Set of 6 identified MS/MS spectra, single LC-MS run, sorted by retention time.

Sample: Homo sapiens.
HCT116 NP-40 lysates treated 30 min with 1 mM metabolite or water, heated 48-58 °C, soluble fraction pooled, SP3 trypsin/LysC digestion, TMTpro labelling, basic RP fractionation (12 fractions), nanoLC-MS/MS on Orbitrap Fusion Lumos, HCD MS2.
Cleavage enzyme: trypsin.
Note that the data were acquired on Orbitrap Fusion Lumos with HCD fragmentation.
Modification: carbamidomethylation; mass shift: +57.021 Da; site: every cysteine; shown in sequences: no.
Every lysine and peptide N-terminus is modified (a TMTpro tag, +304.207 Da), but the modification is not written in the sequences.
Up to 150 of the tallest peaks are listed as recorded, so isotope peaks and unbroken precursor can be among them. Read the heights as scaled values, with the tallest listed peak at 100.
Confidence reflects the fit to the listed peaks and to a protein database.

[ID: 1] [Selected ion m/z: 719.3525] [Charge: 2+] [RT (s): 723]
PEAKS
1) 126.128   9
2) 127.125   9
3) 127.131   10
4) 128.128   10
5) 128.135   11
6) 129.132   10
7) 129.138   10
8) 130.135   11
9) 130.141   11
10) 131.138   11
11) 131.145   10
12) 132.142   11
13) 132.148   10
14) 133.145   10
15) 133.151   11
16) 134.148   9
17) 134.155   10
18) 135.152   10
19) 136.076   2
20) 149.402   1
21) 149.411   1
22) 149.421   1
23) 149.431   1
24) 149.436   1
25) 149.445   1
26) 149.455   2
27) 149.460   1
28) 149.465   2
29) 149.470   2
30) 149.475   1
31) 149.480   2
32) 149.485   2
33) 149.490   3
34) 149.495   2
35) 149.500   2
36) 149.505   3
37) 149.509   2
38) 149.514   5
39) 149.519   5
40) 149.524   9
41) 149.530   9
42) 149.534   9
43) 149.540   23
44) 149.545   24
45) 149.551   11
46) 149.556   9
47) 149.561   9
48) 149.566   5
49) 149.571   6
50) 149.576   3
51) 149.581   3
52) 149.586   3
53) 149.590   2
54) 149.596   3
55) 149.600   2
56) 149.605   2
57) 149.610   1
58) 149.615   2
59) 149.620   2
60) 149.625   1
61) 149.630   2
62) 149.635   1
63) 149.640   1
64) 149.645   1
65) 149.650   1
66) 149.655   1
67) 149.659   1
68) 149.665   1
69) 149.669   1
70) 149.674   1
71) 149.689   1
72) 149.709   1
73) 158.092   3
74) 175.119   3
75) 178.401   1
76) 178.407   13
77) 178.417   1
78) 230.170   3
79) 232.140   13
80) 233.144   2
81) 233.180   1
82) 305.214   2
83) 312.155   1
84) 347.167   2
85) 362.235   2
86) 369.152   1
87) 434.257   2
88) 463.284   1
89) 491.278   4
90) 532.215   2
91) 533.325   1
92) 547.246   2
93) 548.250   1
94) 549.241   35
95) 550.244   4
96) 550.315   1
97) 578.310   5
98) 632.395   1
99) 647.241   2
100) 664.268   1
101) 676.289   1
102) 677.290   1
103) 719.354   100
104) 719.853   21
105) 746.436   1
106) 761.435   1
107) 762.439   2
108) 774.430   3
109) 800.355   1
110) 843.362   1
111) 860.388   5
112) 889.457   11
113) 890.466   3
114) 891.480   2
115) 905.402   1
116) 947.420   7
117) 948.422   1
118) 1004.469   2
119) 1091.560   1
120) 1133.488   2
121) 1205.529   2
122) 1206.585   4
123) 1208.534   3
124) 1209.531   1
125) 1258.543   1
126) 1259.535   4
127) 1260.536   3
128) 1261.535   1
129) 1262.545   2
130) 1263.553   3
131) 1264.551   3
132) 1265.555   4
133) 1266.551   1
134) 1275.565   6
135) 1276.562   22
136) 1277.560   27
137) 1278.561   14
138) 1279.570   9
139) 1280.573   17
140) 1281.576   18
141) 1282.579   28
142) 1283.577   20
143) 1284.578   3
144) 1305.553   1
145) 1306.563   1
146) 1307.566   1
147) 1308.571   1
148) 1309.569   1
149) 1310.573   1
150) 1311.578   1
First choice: GESPVDYD(-h2o)GGR 0.85
Modifications: dehydration on D8
Matched intensity: 49%
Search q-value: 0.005
Precursor neutral mass: 1436.690 Da
Annotation: 719.354 is p++; 549.241 is y5; 719.853 is p++ isotope; 232.140 is y2; 889.457 is b6; 131.138 is reporter; 128.135 is reporter; 132.142 is reporter; 133.151 is reporter; 130.135 is reporter; 130.141 is reporter; 127.131 is reporter; 132.148 is reporter; 131.145 is reporter; 129.132 is reporter; 129.138 is reporter; 133.145 is reporter; 135.152 is reporter; 134.155 is reporter; 128.128 is reporter; 126.128 is reporter; 134.148 is reporter; 127.125 is reporter; 947.420 is y9; 578.310 is b3; 860.388 is y8; 491.278 is b2; 550.244 is y5 isotope; 175.119 is y1; 158.092 is y1-NH3; 774.430 is b5; 890.466 is b6 isotope; 233.144 is y2 isotope; 136.076 is imm Y; 532.215 is y5-NH3; 305.214 is tag ion; 647.241 is y6-NH3; 362.235 is b1; 746.436 is a5; 948.422 is y9 isotope; 312.155 is int. PVD; 664.268 is y6; 843.362 is y8-NH3; 369.152 is y4-NH3; 550.315 is a3; 463.284 is a2

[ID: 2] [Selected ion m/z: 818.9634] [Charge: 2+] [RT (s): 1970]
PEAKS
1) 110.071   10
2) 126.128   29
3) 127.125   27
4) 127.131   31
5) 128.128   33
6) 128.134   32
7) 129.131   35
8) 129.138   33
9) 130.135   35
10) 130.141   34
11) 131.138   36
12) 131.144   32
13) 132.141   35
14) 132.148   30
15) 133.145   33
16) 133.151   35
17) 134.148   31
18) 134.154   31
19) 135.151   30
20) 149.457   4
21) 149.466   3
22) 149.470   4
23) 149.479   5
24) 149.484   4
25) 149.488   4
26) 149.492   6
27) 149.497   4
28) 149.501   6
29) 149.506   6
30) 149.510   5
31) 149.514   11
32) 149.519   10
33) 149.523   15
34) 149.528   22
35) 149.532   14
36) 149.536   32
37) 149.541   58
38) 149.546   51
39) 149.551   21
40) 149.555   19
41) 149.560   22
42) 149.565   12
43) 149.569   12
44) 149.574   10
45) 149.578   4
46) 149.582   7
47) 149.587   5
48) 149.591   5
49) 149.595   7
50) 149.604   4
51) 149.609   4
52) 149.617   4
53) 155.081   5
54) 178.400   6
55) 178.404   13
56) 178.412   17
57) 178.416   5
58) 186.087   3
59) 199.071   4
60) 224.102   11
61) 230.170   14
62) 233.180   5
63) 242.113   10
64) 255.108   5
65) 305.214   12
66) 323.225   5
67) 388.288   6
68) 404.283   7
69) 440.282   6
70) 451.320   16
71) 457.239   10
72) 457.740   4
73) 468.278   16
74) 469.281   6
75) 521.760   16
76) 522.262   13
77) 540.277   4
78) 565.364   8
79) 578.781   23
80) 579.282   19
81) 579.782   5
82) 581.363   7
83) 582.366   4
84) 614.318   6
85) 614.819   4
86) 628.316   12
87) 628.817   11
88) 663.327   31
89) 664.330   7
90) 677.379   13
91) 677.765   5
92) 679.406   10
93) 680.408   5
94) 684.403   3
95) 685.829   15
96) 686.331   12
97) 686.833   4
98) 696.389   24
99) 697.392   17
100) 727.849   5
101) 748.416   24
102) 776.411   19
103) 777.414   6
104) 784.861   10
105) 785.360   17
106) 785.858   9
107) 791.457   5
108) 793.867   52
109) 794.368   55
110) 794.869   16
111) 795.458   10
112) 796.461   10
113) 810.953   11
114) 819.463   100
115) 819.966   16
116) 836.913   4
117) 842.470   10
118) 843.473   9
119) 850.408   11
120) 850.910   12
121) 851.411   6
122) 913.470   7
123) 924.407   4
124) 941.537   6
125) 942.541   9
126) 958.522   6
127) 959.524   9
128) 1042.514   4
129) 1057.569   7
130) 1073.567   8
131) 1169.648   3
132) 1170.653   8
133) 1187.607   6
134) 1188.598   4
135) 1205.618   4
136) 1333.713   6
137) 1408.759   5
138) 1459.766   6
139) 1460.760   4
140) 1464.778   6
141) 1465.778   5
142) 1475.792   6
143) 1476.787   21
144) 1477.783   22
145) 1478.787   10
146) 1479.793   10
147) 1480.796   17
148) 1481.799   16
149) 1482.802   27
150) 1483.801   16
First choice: YLDVYNNK 0.90
Modifications: only the fixed ones
Matched intensity: 36%
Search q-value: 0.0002
Precursor neutral mass: 1635.912 Da
Annotation: 131.138 is reporter; 132.141 is reporter; 133.151 is reporter; 129.131 is reporter; 130.135 is reporter; 130.141 is reporter; 128.128 is reporter; 133.145 is reporter; 129.138 is reporter; 128.134 is reporter; 131.144 is reporter; 127.131 is reporter; 134.148 is reporter; 134.154 is reporter; 132.148 is reporter; 135.151 is reporter; 126.128 is reporter; 127.125 is reporter; 696.389 is b3; 697.392 is b3 isotope; 468.278 is b1; 451.320 is y1; 305.214 is tag ion; 842.470 is y4; 679.406 is y3; 795.458 is b4; 796.461 is b4 isotope; 843.473 is y4 isotope; 565.364 is y2; 581.363 is b2; 440.282 is a1; 469.281 is b1 isotope; 958.522 is b5; 941.537 is y5; 680.408 is y3 isotope; 582.366 is b2 isotope; 1169.648 is y7

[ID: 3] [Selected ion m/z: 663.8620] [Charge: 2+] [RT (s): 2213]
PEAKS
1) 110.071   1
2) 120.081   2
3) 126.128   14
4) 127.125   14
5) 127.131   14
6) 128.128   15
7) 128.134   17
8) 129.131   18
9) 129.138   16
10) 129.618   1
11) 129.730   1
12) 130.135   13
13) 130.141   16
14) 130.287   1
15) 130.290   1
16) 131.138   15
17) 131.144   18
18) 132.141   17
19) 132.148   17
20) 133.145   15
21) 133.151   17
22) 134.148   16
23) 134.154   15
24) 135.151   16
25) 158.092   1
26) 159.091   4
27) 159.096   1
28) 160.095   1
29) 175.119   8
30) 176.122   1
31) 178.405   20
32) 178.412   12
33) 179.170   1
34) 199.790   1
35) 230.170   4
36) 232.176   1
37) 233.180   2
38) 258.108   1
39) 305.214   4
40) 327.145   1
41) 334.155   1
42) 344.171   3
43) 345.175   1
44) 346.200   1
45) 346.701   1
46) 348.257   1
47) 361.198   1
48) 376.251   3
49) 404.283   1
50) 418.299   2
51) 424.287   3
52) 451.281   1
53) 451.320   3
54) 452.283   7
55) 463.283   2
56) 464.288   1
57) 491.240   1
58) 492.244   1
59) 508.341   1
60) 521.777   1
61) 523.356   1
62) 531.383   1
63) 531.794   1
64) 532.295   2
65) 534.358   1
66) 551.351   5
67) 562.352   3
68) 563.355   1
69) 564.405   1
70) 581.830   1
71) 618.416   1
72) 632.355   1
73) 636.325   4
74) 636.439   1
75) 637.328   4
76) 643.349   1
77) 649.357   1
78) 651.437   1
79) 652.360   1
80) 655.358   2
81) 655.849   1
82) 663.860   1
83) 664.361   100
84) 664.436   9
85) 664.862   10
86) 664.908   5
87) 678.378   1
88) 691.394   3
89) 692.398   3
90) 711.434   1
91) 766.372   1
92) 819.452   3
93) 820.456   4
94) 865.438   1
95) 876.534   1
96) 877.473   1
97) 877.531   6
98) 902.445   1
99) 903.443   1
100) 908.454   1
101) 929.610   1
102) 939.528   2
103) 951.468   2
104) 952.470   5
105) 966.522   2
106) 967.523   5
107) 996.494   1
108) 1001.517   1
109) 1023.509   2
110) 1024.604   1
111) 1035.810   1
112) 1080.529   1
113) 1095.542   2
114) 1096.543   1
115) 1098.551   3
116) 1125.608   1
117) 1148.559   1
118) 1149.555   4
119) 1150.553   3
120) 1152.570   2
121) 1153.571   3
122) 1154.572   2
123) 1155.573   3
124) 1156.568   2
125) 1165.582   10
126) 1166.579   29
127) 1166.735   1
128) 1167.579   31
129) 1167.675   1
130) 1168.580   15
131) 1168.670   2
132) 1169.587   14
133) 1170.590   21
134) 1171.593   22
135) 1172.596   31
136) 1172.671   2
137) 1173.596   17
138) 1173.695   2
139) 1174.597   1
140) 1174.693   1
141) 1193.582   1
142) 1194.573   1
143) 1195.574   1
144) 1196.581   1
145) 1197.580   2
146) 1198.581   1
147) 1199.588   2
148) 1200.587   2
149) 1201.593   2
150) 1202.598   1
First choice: ASVEQFWR 0.90
Modifications: only the fixed ones
Matched intensity: 41%
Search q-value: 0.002
Precursor neutral mass: 1325.709 Da
Annotation: 129.131 is reporter; 131.144 is reporter; 128.134 is reporter; 132.148 is reporter; 133.151 is reporter; 132.141 is reporter; 130.141 is reporter; 129.138 is reporter; 135.151 is reporter; 134.148 is reporter; 128.128 is reporter; 131.138 is reporter; 134.154 is reporter; 133.145 is reporter; 127.131 is reporter; 127.125 is reporter; 126.128 is reporter; 130.135 is reporter; 175.119 is y1; 305.214 is tag ion; 636.325 is y4; 159.091 is imm W; 691.394 is b4; 562.352 is b3; 819.452 is b5; 376.251 is b1; 344.171 is y2-NH3; 966.522 is b6; 120.081 is imm F; 463.283 is b2; 951.468 is y7; 563.355 is b3 isotope; 158.092 is y1-NH3; 348.257 is a1; 361.198 is y2; 345.175 is y2-NH3 isotope; 160.095 is imm W isotope; 491.240 is y3-NH3; 176.122 is y1 isotope; 534.358 is a3; 464.288 is b2 isotope; 663.860 is p++

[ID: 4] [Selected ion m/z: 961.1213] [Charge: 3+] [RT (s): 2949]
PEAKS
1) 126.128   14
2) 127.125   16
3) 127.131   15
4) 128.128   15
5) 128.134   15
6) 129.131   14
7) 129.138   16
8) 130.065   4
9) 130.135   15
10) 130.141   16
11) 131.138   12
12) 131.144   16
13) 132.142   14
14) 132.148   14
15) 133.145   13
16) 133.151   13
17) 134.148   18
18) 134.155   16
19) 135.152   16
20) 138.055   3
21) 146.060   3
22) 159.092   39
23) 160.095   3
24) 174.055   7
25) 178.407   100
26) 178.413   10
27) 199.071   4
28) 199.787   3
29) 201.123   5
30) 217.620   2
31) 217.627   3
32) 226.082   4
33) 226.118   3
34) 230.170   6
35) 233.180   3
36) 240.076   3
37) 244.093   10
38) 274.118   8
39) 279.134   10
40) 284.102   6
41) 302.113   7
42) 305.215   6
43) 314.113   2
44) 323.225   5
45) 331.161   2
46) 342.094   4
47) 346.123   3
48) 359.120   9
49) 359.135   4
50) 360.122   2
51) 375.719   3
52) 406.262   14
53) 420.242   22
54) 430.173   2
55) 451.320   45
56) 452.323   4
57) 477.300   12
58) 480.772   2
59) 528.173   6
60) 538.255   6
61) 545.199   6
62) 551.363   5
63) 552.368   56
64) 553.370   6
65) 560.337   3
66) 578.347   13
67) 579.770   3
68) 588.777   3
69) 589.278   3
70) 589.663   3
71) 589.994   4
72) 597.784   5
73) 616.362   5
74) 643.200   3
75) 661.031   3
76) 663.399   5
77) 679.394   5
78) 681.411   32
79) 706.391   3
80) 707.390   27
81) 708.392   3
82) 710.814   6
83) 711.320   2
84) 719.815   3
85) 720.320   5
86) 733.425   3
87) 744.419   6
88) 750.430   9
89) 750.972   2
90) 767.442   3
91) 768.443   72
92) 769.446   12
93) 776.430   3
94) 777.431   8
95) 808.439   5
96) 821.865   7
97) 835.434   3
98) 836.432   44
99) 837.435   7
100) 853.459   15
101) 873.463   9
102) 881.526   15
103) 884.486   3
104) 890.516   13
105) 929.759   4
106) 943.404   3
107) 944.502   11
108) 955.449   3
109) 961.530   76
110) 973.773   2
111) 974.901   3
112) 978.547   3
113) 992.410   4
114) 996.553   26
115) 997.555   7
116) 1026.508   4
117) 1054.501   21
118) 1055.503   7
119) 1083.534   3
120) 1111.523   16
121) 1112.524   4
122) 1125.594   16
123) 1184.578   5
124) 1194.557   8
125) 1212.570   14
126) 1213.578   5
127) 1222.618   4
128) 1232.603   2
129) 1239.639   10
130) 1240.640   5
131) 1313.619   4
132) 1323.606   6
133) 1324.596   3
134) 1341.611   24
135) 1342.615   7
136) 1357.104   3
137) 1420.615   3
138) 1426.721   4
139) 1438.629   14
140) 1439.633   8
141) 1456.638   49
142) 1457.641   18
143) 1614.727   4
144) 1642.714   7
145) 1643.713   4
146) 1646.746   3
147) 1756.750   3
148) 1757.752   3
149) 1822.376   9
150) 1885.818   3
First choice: TATEEW(diox)GTEDWNEDLSETK 0.90
Modifications: dioxidation on W6
Matched intensity: 69%
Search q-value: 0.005
Precursor neutral mass: 2880.342 Da
Annotation: 768.443 is y4; 552.368 is y2; 1456.638 is b10; 451.320 is y1; 836.432 is b5; 159.092 is imm W; 681.411 is y3; 707.390 is b4; 996.553 is y6; 1341.611 is b9; 1054.501 is b6; 134.148 is reporter; 1457.641 is b10 isotope; 129.138 is reporter; 135.152 is reporter; 134.155 is reporter; 130.141 is reporter; 1111.523 is b7; 127.125 is reporter; 131.144 is reporter; 1125.594 is y7; 128.134 is reporter; 881.526 is y5; 127.131 is reporter; 130.135 is reporter; 128.128 is reporter; 1212.570 is b8; 1438.629 is b10-H2O; 132.142 is reporter; 132.148 is reporter; 126.128 is reporter; 406.262 is b1; 129.131 is reporter; 133.151 is reporter; 133.145 is reporter; 578.347 is b3; 131.138 is reporter; 769.446 is y4 isotope; 477.300 is b2; 1239.639 is y8; 244.093 is int. NE; 750.430 is y4-H2O; 359.120 is int. NED; 1439.633 is b10-H2O isotope; 1194.557 is b8-H2O; 274.118 is int. DW-CO; 1342.615 is b9 isotope; 837.435 is b5 isotope; 302.113 is int. DW; 997.555 is y6 isotope; 1055.503 is b6 isotope; 1642.714 is b11; 1323.606 is b9-H2O; 305.215 is tag ion; 545.199 is int. EDWN; 553.370 is y2 isotope; 201.123 is int. LS; 1184.578 is a8; 808.439 is a5; 663.399 is y3-H2O; 1213.578 is b8 isotope; 679.394 is a4; 1240.640 is y8 isotope; 452.323 is y1 isotope; 1614.727 is a11; 226.082 is int. NE-H2O; 1643.713 is b11 isotope; 1026.508 is a6; 1313.619 is a9; 1112.524 is b7 isotope; 1222.618 is y8-NH3; 708.392 is b4 isotope; 978.547 is y6-H2O; 955.449 is p-NH3+++; 160.095 is imm W isotope; 1885.818 is b13; 375.719 is y4-H2O++; 1757.752 is b12 isotope; 1083.534 is a7; 1756.750 is b12; 560.337 is b3-H2O; 346.123 is int. TED; 360.122 is int. NED isotope; 430.173 is int. WNE

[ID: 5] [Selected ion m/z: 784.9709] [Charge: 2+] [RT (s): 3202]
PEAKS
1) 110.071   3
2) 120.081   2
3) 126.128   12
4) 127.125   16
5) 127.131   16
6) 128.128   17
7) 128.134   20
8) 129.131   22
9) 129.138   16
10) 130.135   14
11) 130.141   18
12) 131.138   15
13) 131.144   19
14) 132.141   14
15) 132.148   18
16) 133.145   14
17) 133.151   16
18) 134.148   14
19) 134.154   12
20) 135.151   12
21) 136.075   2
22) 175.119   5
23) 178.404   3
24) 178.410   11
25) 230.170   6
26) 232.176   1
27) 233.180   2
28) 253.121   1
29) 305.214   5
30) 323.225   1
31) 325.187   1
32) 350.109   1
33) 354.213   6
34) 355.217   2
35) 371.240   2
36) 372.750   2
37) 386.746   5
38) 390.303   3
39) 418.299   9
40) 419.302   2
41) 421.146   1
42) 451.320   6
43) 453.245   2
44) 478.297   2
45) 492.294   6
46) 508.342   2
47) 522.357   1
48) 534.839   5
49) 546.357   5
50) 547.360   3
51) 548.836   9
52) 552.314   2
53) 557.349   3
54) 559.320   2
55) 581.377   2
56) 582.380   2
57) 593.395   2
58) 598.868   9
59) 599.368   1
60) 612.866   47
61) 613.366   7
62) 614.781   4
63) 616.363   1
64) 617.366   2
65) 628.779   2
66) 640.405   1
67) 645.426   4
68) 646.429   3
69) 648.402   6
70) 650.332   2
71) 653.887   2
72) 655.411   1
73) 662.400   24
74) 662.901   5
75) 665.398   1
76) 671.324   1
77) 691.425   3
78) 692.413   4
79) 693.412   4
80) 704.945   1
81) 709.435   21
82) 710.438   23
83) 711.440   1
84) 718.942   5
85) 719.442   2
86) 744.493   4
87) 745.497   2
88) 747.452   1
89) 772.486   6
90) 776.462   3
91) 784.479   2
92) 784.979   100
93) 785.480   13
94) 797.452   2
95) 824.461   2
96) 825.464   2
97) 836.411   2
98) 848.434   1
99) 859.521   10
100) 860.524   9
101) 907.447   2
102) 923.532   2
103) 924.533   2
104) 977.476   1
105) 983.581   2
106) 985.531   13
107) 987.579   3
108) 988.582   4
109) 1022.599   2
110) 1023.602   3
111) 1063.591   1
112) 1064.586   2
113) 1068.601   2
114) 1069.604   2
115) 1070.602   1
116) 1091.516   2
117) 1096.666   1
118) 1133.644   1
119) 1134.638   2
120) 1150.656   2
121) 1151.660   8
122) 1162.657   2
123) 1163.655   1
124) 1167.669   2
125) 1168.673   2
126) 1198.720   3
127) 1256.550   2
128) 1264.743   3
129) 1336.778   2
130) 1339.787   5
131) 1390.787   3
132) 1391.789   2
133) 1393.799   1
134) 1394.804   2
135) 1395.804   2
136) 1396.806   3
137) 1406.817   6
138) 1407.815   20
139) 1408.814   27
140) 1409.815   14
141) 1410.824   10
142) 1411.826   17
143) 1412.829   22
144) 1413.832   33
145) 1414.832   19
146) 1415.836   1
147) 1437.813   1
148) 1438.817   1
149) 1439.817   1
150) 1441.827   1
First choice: LQVVDQPLPVR as its M+1 isotope 0.85
Modifications: only the fixed ones
Matched intensity: 54%
Precursor neutral mass: 1567.927 Da (M+1 peak)
Annotation: 784.979 is p++ isotope; 710.438 is y6 isotope; 129.131 is reporter; 709.435 is y6; 128.134 is reporter; 131.144 is reporter; 130.141 is reporter; 132.148 is reporter; 128.128 is reporter; 133.151 is reporter; 129.138 is reporter; 127.131 is reporter; 127.125 is reporter; 131.138 is reporter; 130.135 is reporter; 132.141 is reporter; 133.145 is reporter; 134.148 is reporter; 785.480 is p++ 2nd isotope; 135.151 is reporter; 134.154 is reporter; 126.128 is reporter; 859.521 is b5; 418.299 is b1; 860.524 is b5 isotope; 1151.660 is y10 isotope; 354.213 is y3-NH3; 175.119 is y1; 305.214 is tag ion; 546.357 is b2; 692.413 is y6-NH3; 744.493 is b4; 645.426 is b3; 988.582 is b6 isotope; 693.412 is y6-NH3 isotope; 390.303 is a1; 1023.602 is y9 isotope; 987.579 is b6; 646.429 is b3 isotope; 547.360 is b2 isotope; 581.377 is y5; 924.533 is y8 isotope; 371.240 is y3; 1150.656 is y10; 419.302 is b1 isotope; 784.479 is p++; 582.380 is y5 isotope; 923.532 is y8; 745.497 is b4 isotope; 355.217 is y3-NH3 isotope; 1022.599 is y9; 825.464 is y7 isotope; 824.461 is y7; 711.440 is y6 2nd isotope

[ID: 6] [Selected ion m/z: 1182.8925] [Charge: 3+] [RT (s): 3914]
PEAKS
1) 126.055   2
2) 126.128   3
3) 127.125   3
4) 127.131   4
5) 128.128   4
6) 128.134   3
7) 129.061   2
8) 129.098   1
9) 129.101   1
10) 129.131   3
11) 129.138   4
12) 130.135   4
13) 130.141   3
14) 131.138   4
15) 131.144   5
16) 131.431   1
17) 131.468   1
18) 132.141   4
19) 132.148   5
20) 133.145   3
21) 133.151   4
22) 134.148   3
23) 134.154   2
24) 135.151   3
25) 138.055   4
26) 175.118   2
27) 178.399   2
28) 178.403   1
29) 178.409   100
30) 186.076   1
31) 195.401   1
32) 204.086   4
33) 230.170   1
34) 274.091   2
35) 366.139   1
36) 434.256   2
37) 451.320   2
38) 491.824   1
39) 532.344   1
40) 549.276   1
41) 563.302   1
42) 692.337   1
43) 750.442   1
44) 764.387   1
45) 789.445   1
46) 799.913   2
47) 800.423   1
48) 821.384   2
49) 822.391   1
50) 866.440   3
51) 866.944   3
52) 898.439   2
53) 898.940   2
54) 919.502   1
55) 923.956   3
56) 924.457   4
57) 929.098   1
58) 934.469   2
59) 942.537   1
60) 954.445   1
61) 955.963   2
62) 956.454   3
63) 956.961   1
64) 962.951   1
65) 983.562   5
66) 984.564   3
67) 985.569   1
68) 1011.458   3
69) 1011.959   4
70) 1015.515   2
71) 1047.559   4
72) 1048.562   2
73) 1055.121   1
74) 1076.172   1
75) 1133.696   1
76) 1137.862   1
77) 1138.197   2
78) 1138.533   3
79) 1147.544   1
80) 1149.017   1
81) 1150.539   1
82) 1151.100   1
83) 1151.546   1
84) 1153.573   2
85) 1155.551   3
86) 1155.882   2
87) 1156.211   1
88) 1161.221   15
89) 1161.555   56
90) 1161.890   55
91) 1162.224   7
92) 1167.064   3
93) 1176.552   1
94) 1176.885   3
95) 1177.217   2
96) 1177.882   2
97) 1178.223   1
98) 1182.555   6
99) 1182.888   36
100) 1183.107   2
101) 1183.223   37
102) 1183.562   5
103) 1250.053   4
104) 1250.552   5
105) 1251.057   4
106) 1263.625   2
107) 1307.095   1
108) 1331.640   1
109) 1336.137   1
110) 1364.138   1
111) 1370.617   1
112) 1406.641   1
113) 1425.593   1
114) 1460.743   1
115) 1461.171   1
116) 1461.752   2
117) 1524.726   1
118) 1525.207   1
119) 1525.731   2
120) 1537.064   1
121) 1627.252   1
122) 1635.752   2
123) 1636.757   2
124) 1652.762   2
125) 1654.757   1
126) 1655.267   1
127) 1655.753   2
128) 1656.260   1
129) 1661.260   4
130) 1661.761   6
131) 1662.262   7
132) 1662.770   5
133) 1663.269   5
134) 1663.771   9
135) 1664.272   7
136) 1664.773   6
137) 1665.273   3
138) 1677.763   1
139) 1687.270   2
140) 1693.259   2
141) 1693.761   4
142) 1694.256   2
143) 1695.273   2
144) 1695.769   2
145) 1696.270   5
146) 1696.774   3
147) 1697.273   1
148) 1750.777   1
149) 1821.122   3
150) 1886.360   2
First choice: EEEEISELQEDDRDQFSDQLASVGM(ox)LGR as its M+1 isotope 0.90
Modifications: oxidation on M25
Matched intensity: 56%
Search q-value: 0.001
Precursor neutral mass: 3545.656 Da (M+1 peak)
Annotation: 1161.555 is p-CH4SO+++ isotope; 1161.890 is p-CH4SO+++ 2nd isotope; 1183.223 is p+++ 2nd isotope; 1182.888 is p+++ isotope; 1161.221 is p-CH4SO+++; 1162.224 is p-CH4SO+++ 3rd isotope; 1182.555 is p+++; 131.144 is reporter; 1183.562 is p+++ 3rd isotope; 1250.552 is b18++ isotope; 132.148 is reporter; 983.562 is y10-CH4SO; 133.151 is reporter; 132.141 is reporter; 127.131 is reporter; 1251.057 is b18++ 2nd isotope; 1250.053 is b18++; 129.138 is reporter; 1011.959 is b14++ isotope; 128.128 is reporter; 131.138 is reporter; 1047.559 is y10; 130.135 is reporter; 1176.885 is p-NH3+++; 1011.458 is b14++; 133.145 is reporter; 130.141 is reporter; 866.440 is y16-CH4SO++; 129.131 is reporter; 134.148 is reporter; 127.125 is reporter; 126.128 is reporter; 866.944 is y16-CH4SO++ isotope; 984.564 is y10-CH4SO isotope; 128.134 is reporter; 135.151 is reporter; 1177.217 is p-NH3+++ isotope; 898.439 is y16++; 1635.752 is b11; 821.384 is b4; 1636.757 is b11 isotope; 434.256 is b1; 134.154 is reporter; 1048.562 is y10 isotope; 1461.752 is y14-CH4SO isotope; 898.940 is y16++ isotope; 934.469 is b5; 1263.625 is b8; 175.118 is y1; 1460.743 is y14-CH4SO; 1750.777 is b12; 563.302 is b2; 1150.539 is b7; 1149.017 is b16++; 985.569 is y10-CH4SO 2nd isotope; 692.337 is b3; 1677.763 is b27-NH3++; 1370.617 is b20++; 1151.546 is b7 isotope; 1176.552 is p-H2O+++; 549.276 is y5; 919.502 is y9; 822.391 is b4 isotope